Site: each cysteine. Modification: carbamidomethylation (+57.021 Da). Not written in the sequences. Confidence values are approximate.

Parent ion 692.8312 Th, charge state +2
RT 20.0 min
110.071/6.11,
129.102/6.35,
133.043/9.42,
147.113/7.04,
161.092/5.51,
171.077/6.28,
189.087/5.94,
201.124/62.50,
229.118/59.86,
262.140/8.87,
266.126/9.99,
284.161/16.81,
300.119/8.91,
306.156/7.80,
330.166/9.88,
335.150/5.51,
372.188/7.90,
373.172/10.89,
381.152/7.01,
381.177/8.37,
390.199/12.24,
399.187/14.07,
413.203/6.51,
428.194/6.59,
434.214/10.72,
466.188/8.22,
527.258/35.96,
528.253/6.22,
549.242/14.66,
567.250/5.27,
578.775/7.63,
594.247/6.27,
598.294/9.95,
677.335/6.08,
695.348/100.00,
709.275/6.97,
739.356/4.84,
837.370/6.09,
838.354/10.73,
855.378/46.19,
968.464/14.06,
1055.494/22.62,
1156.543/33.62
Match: VQ(+0.98)TSLCPAHQDK (prob. 99%)
PTMs: deamidation on Q2
Calculated mass: 1383.6453 Da
Precursor error: +1.9 ppm
Bond coverage: 10 of 11
Taxon: Homo sapiens
Measured neutral mass: 1383.648 Da
Order not shown by the fragments: V1-Q2
Fragment ions:
695.35 y6
201.12 a2
229.12 b2
855.38 y7
527.26 y4
1156.54 y10
1055.49 y9
549.24 internal PAHQD
399.19 b4-H2O
968.46 y8
390.20 y3
373.17 y3-NH3
838.35 y7-NH3
434.21 internal PAHQ
266.13 internal HQ
598.29 y5
330.17 b3
133.04 C(cam) immonium
262.14 y2
466.19 internal CPAH
372.19 y3-H2O
306.16 internal PAH
578.78 y10^2
147.11 y1
381.15 internal HQD
428.19 y7^2
129.10 y1-H2O
171.08 internal TS-H2O
528.25 y9^2
110.07 H immonium
837.37 y7-H2O
677.34 y6-H2O
189.09 internal TS
161.09 internal TS-CO

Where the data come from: The sample comes from Homo sapiens. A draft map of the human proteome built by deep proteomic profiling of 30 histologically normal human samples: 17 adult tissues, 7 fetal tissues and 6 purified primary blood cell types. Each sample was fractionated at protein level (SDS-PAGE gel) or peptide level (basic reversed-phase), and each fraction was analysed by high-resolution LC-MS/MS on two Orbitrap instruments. The sample: clinical group: histologically normal; time: adult; material: prostate; extract: basic reversed-phase peptide fractionation; method: basic reversed-phase fractionation, LTQ Orbitrap Elite; fraction: 19. Digest: trypsin. Fragmentation was done with HCD.